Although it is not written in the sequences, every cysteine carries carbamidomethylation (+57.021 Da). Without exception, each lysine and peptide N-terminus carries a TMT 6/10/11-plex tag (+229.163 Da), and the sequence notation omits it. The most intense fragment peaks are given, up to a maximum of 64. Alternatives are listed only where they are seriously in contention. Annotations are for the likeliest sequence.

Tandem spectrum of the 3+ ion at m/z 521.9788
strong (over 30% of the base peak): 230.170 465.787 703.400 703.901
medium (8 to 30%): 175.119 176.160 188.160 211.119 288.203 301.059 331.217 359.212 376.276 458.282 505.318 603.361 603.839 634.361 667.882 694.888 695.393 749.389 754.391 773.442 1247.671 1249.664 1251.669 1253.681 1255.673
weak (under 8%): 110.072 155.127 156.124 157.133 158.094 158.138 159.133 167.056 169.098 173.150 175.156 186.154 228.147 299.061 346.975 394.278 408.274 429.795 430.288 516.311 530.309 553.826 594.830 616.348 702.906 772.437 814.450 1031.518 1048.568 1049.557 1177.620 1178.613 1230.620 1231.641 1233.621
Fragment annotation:
230.170  cleaved tag
331.217  a1
359.212  b1
376.276  y1
408.274  b3^2
430.288  a2
458.282  b2
465.787  b4^2
505.318  y2
530.309  b5^2
553.826  y5^2
594.830  b6^2
603.361  y6^2
616.348  y3-H2O
634.361  y3
749.389  y4
Candidate: EVKDEEK
Estimated probability: 99%
Modifications: only the fixed ones; Monoisotopic mass: 1562.9124 Da; Mass error: +1.4 ppm; Share of listed intensity explained: 36%; Precursor neutral mass: 1562.915 Da; Order not fixed by the main ion series: none

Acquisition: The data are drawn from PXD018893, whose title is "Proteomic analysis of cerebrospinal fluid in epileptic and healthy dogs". The analysed material came from Canis lupus familiaris. Cerebrospinal fluid proteomes of healthy dogs, dogs with idiopathic epilepsy with or without antiepileptic medication, and dogs with seizures due to structural brain abnormalities were compared. Individual samples were TMT-labelled and multiplexed with a pooled internal standard. The sample: material: cerebrospinal fluid. enzyme=trypsin. MS used: Q Exactive Plus.